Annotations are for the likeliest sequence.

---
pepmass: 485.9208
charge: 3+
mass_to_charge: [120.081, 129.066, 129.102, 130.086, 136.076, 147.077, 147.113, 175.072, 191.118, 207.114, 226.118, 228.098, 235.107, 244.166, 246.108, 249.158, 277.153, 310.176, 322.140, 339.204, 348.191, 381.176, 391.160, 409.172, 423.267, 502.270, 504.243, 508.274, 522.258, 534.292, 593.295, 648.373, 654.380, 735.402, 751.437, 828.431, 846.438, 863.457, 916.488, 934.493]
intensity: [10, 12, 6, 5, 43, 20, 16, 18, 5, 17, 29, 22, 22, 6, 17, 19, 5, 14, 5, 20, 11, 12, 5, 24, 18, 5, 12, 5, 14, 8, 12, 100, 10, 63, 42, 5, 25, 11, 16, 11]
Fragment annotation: y1 +K at 147.113, y2 +Y at 310.176, y3 +L at 423.267, y5 +PQ at 648.373, y6 +S at 735.402, y7 +Q at 863.457, y8 +A at 934.493, b2 +SS at 175.072, b3 +A at 246.108, b4 +Y at 409.172, b5 +L at 522.258, b6 +A at 593.295, y1-18 at 129.102, y1-17 at 130.086, y4-17 at 534.292, y7-17 at 846.438, y8-18 at 916.488, b3-18 at 228.098, b4-18 at 391.160, b5-18 at 504.243, a2 at 147.077, a4 at 381.176, AY-28 internal at 207.114, PQ internal at 226.118, AY internal at 235.107, YL-28 internal at 249.158, YL internal at 277.153, SAY internal at 322.140, PQL internal at 339.204, AYL internal at 348.191, PQLY internal at 502.270, Imm-Y at 136.076
Best candidate: SSAYLAQSPQLYK
Certainty: near certain, 99%
Other candidates: none in contention
Mods: none
Calculated monoisotopic mass: 1454.7405 Da
Precursor error: +0.0 ppm
Matched intensity: 87%
Bonds covered: 10 of 12
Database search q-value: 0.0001
Observed mass: 1454.741 Da
Order taken from the database: P9-Q10

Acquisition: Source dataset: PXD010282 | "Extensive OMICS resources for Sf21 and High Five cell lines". Species in the dataset: Spodoptera frugiperda and Trichoplusia ni. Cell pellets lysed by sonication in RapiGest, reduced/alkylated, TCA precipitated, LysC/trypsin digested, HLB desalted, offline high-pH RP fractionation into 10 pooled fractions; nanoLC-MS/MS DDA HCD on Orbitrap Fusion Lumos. Experimental condition: strain: High Five; material: cells; extract: tryptic peptides, high pH reversed-phase prefractionated; method: MaxQuant Andromeda peak list, HCD FTMS. The protease used was trypsin. Processing: isotope clusters collapsed and converted to charge 1; other peaks left as measured.